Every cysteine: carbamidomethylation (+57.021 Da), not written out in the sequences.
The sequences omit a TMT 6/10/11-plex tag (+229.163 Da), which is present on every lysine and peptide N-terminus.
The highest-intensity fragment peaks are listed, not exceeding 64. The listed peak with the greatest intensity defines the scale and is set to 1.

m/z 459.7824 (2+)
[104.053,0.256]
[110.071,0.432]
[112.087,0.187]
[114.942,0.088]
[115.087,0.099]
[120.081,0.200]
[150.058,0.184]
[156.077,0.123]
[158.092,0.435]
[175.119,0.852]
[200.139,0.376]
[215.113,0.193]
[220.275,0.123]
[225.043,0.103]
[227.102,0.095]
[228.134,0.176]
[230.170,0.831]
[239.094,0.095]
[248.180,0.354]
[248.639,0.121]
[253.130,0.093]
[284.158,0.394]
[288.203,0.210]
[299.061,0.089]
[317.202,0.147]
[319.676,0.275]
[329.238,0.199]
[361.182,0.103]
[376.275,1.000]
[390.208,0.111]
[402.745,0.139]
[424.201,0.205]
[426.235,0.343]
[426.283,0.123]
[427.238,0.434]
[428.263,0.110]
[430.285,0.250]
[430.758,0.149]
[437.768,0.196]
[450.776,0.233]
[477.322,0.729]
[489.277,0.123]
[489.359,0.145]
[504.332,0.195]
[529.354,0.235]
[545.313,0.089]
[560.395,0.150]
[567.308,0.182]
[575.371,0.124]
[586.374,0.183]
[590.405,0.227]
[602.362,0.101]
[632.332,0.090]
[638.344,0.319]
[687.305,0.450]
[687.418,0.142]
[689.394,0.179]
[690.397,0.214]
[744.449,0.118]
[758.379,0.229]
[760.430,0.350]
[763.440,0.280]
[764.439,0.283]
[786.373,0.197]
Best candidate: SIVGTGR
Reliability: almost certain
Also possible: none
Formula: C36[13C]4H72N11[15N]O12 | Calculated mass: 917.5497 Da | Precursor error: +0.6 ppm | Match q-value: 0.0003 | Taxon: Oceanidesulfovibrio marinus | Neutral mass: 917.550 Da | Residues whose order the peaks leave open: none
Fragment assignments:
112.087: Imm-R-NH3
158.092: y1-NH3
175.119: y1
215.113: y2-NH3
230.170: tag ion
317.202: b1
390.208: y4
430.285: b2
450.776: prec-H2O^2
489.277: y5
529.354: b3
586.374: b4
602.362: y6
687.418: b5
744.449: b6

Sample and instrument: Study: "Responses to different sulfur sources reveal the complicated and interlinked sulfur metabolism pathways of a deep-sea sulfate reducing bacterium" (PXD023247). The sample analysed here came from Oceanidesulfovibrio marinus. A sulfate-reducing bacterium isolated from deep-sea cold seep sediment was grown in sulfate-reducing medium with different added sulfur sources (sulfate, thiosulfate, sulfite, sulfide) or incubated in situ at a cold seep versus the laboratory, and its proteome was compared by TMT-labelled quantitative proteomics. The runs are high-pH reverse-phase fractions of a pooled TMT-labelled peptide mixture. Protease: trypsin. Fragmentation was carried out by HCD, with Q Exactive Plus as the instrument.